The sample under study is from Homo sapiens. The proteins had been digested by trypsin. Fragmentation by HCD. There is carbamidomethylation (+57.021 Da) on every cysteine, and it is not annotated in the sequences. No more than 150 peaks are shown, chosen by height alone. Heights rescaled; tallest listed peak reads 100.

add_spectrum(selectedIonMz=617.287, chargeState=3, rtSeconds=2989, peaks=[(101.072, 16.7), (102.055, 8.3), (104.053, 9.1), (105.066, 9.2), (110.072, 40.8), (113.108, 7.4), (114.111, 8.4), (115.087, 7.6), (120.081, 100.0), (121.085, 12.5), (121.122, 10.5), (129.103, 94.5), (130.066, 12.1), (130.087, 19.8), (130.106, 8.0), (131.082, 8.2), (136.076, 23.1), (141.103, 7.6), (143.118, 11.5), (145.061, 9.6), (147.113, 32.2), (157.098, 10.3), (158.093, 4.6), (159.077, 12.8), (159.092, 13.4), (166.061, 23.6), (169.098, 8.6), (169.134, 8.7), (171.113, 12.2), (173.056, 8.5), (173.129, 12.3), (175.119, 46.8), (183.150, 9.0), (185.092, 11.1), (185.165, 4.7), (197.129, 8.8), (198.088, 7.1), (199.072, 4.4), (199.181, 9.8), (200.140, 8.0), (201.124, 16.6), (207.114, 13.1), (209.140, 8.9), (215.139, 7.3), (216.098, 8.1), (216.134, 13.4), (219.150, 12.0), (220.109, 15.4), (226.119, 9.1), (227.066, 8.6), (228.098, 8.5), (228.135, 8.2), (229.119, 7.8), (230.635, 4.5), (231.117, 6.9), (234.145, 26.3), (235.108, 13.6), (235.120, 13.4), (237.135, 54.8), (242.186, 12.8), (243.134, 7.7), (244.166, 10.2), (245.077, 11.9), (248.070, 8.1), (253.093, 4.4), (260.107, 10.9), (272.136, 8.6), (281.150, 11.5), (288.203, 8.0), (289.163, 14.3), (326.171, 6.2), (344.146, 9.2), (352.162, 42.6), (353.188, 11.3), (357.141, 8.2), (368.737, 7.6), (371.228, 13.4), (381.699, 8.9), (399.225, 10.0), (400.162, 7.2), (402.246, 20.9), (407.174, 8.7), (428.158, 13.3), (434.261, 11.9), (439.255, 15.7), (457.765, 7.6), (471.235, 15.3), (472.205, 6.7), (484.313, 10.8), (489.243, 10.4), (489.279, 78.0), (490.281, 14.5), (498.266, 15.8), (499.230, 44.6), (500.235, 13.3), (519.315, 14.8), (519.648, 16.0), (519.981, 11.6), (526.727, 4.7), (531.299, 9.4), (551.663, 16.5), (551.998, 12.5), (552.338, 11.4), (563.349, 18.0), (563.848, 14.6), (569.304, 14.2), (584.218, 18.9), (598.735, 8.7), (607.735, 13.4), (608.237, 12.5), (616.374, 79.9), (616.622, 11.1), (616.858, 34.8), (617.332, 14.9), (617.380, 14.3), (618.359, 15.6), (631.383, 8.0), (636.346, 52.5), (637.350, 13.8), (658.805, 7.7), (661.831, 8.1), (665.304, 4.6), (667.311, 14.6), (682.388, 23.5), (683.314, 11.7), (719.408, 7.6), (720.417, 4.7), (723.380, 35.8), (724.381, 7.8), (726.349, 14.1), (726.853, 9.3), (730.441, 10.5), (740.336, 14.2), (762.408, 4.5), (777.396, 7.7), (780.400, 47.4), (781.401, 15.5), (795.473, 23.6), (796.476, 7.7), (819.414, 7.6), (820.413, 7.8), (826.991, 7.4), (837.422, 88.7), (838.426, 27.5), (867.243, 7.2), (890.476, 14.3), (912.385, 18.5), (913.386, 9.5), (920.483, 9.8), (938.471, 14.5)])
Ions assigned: y1 175.119 | y2 289.163 | y3 402.246 | y4 489.279 | y5 636.346 | y6 723.380 | y7 780.400 | y8 837.422 | y9 938.471 | y15³⁺ 500.235 | b2 237.135 | b3 352.162 | b4 499.230 | b6 683.314 | b7 740.336 | b9 912.385 | y1-NH3 158.093 | y2-NH3 272.136 | y6-H2O²⁺ 353.188 | y7-H2O²⁺ 381.699 | y8-H2O 819.414 | y10-H2O²⁺ 489.243 | y14-H2O²⁺ 667.311 | b6-H2O 665.304 | b11-H2O²⁺ 526.727 | a2 209.140 | a4 471.235 | internal GT-CO 131.082 | internal SG 145.061 | internal PS-CO 157.098 | internal GT 159.077 | internal GN(+0.98) 173.056 | internal SL-CO 173.129 | internal PS 185.092 | internal GTG-H2O 198.088 | internal LN-CO 200.140 | internal SL 201.124 | internal SF-CO 207.114 | internal GTG 216.098 | internal LN 228.135 | internal SF 235.108 | internal HD 253.093 | internal PSGN(+0.98) 357.141 | internal HDF 400.162 | imm H 110.072 | imm F 120.081 | imm F+i 121.085 | y4+i 490.281 | y5+i 637.350 | y6+i 724.381 | y7+i 781.401 | y8-H2O+i 820.413 | y8+i 838.426 | b9+i 913.386
Peptide call: VHDFPSGN(+0.98)GTGGSFSLNR, 99%
Modified residues: deamidation on N8
Bonds covered: 14 of 17